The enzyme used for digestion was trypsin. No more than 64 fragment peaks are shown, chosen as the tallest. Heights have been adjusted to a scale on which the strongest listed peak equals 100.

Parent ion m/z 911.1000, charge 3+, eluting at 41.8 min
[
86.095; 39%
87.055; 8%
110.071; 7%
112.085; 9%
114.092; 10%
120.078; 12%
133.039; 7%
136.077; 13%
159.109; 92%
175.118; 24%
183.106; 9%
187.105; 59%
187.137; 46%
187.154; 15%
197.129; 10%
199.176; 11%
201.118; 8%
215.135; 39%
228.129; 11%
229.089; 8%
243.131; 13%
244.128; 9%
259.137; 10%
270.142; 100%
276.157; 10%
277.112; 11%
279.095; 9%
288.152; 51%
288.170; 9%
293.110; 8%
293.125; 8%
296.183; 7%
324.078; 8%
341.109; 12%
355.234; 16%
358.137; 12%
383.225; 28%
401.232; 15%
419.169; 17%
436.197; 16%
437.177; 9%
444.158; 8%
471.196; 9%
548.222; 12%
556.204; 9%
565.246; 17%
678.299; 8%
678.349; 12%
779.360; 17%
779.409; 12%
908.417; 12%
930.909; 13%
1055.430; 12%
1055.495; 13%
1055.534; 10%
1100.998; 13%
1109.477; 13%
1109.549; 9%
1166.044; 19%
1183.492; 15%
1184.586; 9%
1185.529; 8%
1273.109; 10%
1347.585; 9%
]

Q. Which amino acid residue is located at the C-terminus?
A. R, arginine.

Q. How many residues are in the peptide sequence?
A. Peptide length = 22 residues.

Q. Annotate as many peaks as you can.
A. 86.095: imm. L/I, 87.055: imm. N, 112.085: imm. R-NH3, 120.078: imm. F, 136.077: imm. Y, 159.109: a2, 175.118: y1, 187.105: b2, 197.129: int(TL-H2O), 215.135: int(TL), 229.089: int(NN), 243.131: int(IE), 259.137: y2-NH3, 270.142: b3-H2O, 276.157: y2, 277.112: int(EF), 288.152: b3, 293.110: int(YE), 358.137: int(NNE), 383.225: b4-H2O, 401.232: b4, 419.169: y3-NH3, 436.197: y3, 548.222: y4-NH3, 565.246: y4, 678.349: y5, 779.360: y6, 908.417: y7, 930.909: y14^2+, 1055.495: y8, 1100.998: y17-NH3^2+, 1109.477: y17^2+, 1166.044: y18^2+, 1273.109: y20^2+, 1347.585: y10

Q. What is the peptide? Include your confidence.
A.
* SVTLINNENNERYEFETIEC[Carbamidomethyl]TR (very high)

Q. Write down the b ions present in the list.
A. b2, b3 and b4.

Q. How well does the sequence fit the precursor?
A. The deviation from the calculated m/z of 911.0925 is +8.3 ppm.

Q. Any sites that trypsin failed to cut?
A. The sequence shows 1: after R12.